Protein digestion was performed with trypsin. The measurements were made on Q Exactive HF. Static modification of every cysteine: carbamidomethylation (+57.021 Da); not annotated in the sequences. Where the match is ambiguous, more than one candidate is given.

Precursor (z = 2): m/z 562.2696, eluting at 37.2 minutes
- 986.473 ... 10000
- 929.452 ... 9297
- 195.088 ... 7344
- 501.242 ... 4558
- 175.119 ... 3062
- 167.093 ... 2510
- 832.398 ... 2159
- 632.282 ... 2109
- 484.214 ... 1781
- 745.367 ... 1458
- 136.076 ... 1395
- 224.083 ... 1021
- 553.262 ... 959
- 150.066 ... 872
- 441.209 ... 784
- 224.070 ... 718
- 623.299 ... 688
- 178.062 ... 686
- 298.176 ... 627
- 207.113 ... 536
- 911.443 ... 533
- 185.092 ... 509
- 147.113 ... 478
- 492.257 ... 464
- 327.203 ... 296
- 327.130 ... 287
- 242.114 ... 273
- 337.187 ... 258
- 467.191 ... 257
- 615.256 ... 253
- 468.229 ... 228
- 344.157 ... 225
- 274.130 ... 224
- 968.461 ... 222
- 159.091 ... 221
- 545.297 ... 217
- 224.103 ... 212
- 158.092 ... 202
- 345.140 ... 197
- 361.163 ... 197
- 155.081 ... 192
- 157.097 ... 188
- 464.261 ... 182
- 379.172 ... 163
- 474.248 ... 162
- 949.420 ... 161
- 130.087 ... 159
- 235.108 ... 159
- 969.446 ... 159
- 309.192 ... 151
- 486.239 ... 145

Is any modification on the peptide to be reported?
None.

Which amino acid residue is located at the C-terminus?
Arginine (R)

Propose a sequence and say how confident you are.
HGPSLMPGGDR
Est. probability: 0.99
Not ruled out: none found

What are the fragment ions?
y1: 175.119
y5: 501.242
y6: 632.282
y7: 745.367
y8: 832.398
y9: 929.452
y10: 986.473
b2: 195.088
b4: 379.172
b5: 492.257
b6: 623.299
b10: 949.420
y1-NH3: 158.092
y5-NH3: 484.214
y6-NH3: 615.256
y9-H2O: 911.443
y10-H2O: 968.461
y10-NH3: 969.446
b3-H2O: 274.130
b4-H2O: 361.163
b5-H2O: 474.248
a2: 167.093
a5: 464.261
p-H2O++: 553.262
int(GP): 155.081
int(PS-CO): 157.097
int(PS): 185.092
int(GPS-H2O): 224.103
int(GPS): 242.114
int(PSL): 298.176
int(PGGD): 327.130

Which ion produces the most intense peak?
The ion at m/z 986.473 is y10, corresponding to the last 10 residues (GPSLMPGGDR), charge 1+.

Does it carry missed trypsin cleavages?
Zero missed sites.